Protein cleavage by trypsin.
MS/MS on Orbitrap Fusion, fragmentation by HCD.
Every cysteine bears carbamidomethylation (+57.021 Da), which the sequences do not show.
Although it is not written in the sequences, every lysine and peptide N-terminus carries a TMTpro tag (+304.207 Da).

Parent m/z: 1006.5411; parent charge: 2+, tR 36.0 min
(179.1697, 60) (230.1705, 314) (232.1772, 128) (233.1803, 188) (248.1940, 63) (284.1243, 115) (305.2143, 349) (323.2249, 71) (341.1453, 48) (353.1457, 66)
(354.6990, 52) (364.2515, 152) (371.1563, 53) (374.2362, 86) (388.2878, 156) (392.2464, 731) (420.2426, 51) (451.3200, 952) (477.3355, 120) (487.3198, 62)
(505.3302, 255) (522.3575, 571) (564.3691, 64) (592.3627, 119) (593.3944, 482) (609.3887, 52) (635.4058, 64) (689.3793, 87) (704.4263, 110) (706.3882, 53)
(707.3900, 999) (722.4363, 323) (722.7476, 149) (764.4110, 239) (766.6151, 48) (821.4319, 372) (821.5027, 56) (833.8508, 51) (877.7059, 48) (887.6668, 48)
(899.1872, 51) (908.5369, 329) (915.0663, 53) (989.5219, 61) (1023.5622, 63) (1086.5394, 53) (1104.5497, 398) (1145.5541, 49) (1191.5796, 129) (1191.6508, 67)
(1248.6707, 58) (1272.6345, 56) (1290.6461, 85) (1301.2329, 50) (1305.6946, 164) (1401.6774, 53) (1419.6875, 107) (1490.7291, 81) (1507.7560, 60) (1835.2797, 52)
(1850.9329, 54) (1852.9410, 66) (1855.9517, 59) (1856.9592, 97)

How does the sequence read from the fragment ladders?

The precursor m/z of 1006.5411 at charge 2+ translates to a neutral mass of 2011.068 Da.

y series, read from the C-terminus, starting from water plus a proton (19.018):
y1 451.3200: +432.3022 = K(+304.21)
y2 522.3575: +71.0375 = A
y3 593.3944: +71.0369 = A
y4 722.4363: +129.0419 = E
y5 821.5027: +99.0664 = V
y6 908.5369: +87.0342 = S
y7 1023.5622: +115.0253 = D
y9 1191.6508: +168.0886 = a gap (could be A + P, in either order)
y10 1248.6707: +57.0199 = G
y11 1305.6946: +57.0239 = G
y13 1507.7560: +202.0614 = a gap (could be A + M, or D + S, in either order)
MH+ exceeds the last y ion by 504.32, corresponding to a gap (could be L/I + S, or T + V, after taking off the terminal +304.21, in either order)

The b ions, taken from the N-terminus, build up from a proton (1.007):
b1 392.2464: +391.2391 = S with the terminal +304.21
b2 505.3302: +113.0838 = L/I
b3 592.3627: +87.0325 = S
b4 707.3900: +115.0273 = D
b5 764.4110: +57.0210 = G
b6 821.4319: +57.0209 = G
b8 989.5219: +168.0900 = a gap (could be A + P, in either order)
b9 1104.5497: +115.0278 = D
b10 1191.5796: +87.0299 = S
b11 1290.6461: +99.0665 = V
b12 1419.6875: +129.0414 = E
b13 1490.7291: +71.0416 = A
MH+ less water exceeds the last b ion by 503.34, corresponding to a gap (could be A + K(+304.21), in either order)

The steps fix SLSDGG{168.0900}DSVEAAK, where a mass stands for residues that they leave open. Leu and Ile weigh the same, so both are written L.

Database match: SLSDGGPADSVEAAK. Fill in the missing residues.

168.0900 Da is PA, whose residues add up to 168.090.
Total: 2011.072 Da calculated, 2011.068 Da from the precursor.

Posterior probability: 99%
Fragment ions:
451.32,y1
522.36,y2
593.39,y3
722.44,y4
821.50,y5
908.54,y6
1023.56,y7
1191.65,y9
1248.67,y10
1305.69,y11
1507.76,y13
392.25,b1
505.33,b2
592.36,b3
707.39,b4
764.41,b5
821.43,b6
989.52,b8
1104.55,b9
1191.58,b10
1290.65,b11
1419.69,b12
1490.73,b13
704.43,y4-H2O
487.32,b2-H2O
689.38,b4-H2O
1086.54,b9-H2O
1272.63,b11-H2O
1401.68,b12-H2O
364.25,a1
477.34,a2
564.37,a3
284.12,int PAD
341.15,int GPAD
371.16,int PADS
305.21,whole tag